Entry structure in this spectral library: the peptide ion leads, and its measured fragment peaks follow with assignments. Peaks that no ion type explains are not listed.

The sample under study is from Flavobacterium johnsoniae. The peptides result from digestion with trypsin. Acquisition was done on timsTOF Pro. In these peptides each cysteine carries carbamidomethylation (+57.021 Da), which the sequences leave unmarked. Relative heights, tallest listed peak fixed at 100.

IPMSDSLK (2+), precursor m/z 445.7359
347.230 9 y3+
380.193 2 y7-H2O++
431.159 11 int PMSD
436.734 3 parent-H2O++
462.264 3 y4+
518.194 9 int PMSDS
544.251 3 b5+
549.285 36 y5+
613.267 2 b6-H2O+
680.328 58 y6+
760.369 7 y7-NH3+
777.380 100 y7+
Confidence in the match: almost certain

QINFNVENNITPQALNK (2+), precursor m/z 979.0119
338.178 6 b3-H2O+
356.189 11 b3+
503.254 11 b4+
573.333 10 y5+
600.277 14 b5-NH3+
670.386 58 y6+
699.336 11 b6-NH3+
771.434 17 y7+
845.425 3 b7+
858.440 6 y15++
884.514 5 y8+
970.008 9 parent-H2O++
1112.607 5 y10+
1269.621 5 b11-H2O+
1957.015 100 parent+
Confidence in the match: almost certain

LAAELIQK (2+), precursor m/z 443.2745
242.148 5 int IQ
243.131 2 int EL
256.165 2 b3+
257.160 14 y2-H2O+
258.143 12 y2-NH3+
272.123 6 int AAE
275.170 6 y2+
296.161 2 int AEL-H2O
314.167 13 int AEL
355.233 4 int LIQ
357.212 5 a4+
371.227 2 y3-NH3+
385.206 28 b4+
388.254 5 y3+
498.289 2 b5+
501.337 9 y4+
630.379 23 y5+
684.386 4 y6-NH3+
701.419 100 y6+
772.455 82 y7+
Confidence in the match: almost certain

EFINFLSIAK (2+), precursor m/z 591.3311
249.121 34 a2+
418.266 17 y4+
531.350 22 y5+
678.418 100 y6+
775.429 17 y7-NH3+
792.466 75 y7+
Confidence in the match: almost certain